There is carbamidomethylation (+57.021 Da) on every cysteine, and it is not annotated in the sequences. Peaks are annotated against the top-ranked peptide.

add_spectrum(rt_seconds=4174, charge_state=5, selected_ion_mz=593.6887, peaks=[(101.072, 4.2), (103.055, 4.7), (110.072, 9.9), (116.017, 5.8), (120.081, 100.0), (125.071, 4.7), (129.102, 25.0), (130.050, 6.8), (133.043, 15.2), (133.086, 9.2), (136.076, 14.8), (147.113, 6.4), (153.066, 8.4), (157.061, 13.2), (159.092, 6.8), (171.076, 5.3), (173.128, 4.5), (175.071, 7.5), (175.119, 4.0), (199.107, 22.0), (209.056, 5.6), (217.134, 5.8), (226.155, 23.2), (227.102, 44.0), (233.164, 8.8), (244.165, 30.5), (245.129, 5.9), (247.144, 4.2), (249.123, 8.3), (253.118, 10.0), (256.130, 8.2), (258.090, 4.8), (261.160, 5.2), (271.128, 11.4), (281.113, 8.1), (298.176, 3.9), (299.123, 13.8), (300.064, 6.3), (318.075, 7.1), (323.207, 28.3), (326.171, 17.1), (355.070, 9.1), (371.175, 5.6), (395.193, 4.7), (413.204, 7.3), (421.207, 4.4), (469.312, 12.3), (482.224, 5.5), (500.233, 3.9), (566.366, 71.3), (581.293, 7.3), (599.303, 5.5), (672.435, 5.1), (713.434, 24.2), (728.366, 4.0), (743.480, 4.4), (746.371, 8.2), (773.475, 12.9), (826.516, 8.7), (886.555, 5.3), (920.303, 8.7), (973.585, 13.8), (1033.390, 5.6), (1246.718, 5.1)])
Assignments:
147.113 y_1+
244.165 y_2+
469.312 y_4+
566.366 y_5+
713.434 y_6+
826.516 y_7+
973.585 y_8+
1246.718 y_11+
318.075 b_2+
920.303 b_7+
1033.390 b_8+
129.102 y_1-H2O+
226.155 y_2-H2O+
300.064 b_2-H2O+
130.050 a_1+
298.176 int. TVP
323.207 int. PPK
326.171 int. VPE
371.175 int. PCI
413.204 int. PEVS
421.207 int. SSVF
500.233 int. PEVSS
599.303 int. PEVSSV
120.081 immonium F
133.043 immonium C(cam)
Best candidate: (+42.01)-DCGCKPCICTVPEVSSVFIFPPKPK [0.40]
Measured neutral mass: 2963.407 Da

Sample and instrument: Protease for the digest: trypsin. MS instrument: Q Exactive | fragmentation: HCD.